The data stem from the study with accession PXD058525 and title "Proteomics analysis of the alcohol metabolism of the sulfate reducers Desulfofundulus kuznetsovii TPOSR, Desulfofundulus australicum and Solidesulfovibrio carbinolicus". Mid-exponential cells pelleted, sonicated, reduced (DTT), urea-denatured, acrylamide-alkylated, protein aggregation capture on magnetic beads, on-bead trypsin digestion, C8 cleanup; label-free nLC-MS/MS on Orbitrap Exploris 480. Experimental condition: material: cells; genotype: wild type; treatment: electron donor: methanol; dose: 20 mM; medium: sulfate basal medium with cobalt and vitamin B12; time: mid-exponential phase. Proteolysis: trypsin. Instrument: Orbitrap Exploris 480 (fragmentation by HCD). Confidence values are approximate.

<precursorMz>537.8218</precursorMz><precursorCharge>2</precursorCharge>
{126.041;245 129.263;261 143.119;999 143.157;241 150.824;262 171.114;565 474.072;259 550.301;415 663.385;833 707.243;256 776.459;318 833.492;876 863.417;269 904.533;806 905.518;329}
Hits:
1. GLAGLLDFLR (prob. 99%)
Molecular formula: C50H83N13O13
Theoretical neutral mass: 1073.6233 Da
Precursor error: +5.3 ppm
Share of listed intensity explained: 65%
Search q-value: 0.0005
Protein: histidine kinase (C3Y92_19760, A0A4P6HPX2)
Residues: 67-76
Peak labels: 143.119 (a2), 171.114 (b2), 550.301 (y4), 663.385 (y5), 833.492 (y7), 904.533 (y8)